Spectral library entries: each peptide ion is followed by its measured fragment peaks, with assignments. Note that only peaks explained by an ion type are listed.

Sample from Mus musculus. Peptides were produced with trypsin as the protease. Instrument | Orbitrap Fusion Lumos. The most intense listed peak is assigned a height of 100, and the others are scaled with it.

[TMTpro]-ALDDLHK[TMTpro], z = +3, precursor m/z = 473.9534
110.071/61 imm H
223.155/4 LH-CO internal
251.150/7 LH internal
305.214/33 intact tag
344.145/3 LDD internal
348.256/6 a1
351.235/3 y3^2
376.251/21 b1
451.319/100 y1
489.335/12 b2
588.378/67 y2
604.362/18 b3
701.461/3 y3
719.388/86 b4
804.476/5 a5
832.472/15 b5
Probability correct: 0.99

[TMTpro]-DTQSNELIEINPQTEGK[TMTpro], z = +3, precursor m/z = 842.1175
202.081/5 SN internal
215.138/4 EL-CO internal
226.118/10 PQ internal
243.133/4 EL internal
305.213/7 intact tag
331.124/4 SNE internal
420.241/8 b1
451.320/13 y1
508.341/34 y2
521.287/6 b2
637.383/12 y3
649.346/16 b3
736.379/11 b4
738.430/23 y4
850.421/14 b5
963.542/24 y6
979.464/100 b6
1092.548/31 b7
1205.634/6 b8
Probability correct: 0.99

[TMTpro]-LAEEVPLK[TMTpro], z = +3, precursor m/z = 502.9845
183.149/24 PL-CO internal
201.087/2 AE internal
211.144/5 PL internal
241.081/3 EE-H2O internal
259.092/2 EE internal
305.214/23 intact tag
390.303/14 a1
418.298/44 b1
451.319/86 y1
489.335/33 b2
564.403/54 y2
590.382/9 a3
618.377/69 b3
661.456/73 y3
719.425/22 a4
747.419/100 b4
818.492/5 a5
846.487/12 b5
Probability correct: 0.99

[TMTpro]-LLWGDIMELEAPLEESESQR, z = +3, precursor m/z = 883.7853
159.091/10 imm W
169.097/9 AP internal
175.118/11 y1
183.076/11 EA-H2O internal
183.149/11 PL-CO internal
201.086/17 EA internal
211.144/9 PL internal
215.139/11 EL-CO internal
217.081/17 ES internal
243.133/11 EL internal
261.090/12 ME internal
305.214/19 intact tag
340.186/8 PLE internal
390.208/9 y3
418.298/24 b1
531.382/39 b2
606.283/19 y5
717.462/8 b3
735.325/12 y6
864.367/19 y7
889.508/100 b5
977.451/11 y8
1002.592/47 b6
1074.504/90 y9
1133.631/9 b7
1145.541/29 y10
1262.675/21 b8
1274.583/16 y11
1387.661/10 y12
Probability correct: 0.99

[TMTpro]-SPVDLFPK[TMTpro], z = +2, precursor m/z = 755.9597
120.080/34 imm F
305.214/44 intact tag
312.155/25 PVD internal
364.251/15 a1
392.246/66 b1
425.239/9 PVDL internal
451.319/46 y1
461.304/4 a2
548.372/100 y2
560.373/6 a3
588.367/11 b3
695.440/14 y3
703.393/56 b4
808.523/6 y4
816.477/22 b5
923.550/4 y5
935.548/8 a6
963.544/13 b6
1119.672/6 y7
Probability correct: 0.99